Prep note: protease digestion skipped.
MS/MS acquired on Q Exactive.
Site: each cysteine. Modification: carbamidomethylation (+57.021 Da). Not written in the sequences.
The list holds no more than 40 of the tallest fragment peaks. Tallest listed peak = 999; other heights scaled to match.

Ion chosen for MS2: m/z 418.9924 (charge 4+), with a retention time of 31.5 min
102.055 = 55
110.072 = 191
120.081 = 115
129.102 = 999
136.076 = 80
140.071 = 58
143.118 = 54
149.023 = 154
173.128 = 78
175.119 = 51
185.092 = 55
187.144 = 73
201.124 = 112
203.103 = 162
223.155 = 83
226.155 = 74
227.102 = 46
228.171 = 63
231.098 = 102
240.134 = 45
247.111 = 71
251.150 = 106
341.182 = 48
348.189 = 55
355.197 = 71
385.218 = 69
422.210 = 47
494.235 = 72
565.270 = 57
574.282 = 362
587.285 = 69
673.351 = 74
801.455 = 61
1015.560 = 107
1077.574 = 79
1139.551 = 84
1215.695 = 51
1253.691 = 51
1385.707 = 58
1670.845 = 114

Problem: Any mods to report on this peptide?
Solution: No, none.

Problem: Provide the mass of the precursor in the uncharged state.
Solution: That works out to 1671.940 Da: (m/z − 1.00728) × 4.

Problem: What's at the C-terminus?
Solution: S = serine.

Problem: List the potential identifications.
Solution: TEVKTVTIKVPEKNS
Assignment confidence: 99%

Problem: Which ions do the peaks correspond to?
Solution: {"102.06": "immonium E", "203.10": "a(2)", "231.10": "b(2)", "348.19": "y(3)", "355.20": "int(PEK)", "574.28": "y(5)", "673.35": "y(6)", "1215.70": "y(11)"}

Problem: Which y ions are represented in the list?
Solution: y3, y5, y6 and y11.

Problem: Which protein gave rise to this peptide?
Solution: Aldehyde dehydrogenase X, mitochondrial (Aldh1b1, Q9CZS1), residues 505 to 519.

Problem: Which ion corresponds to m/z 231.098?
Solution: The peak at m/z 231.098 is assigned to b(2), which represents the first 2 residues (TE), charge 1+.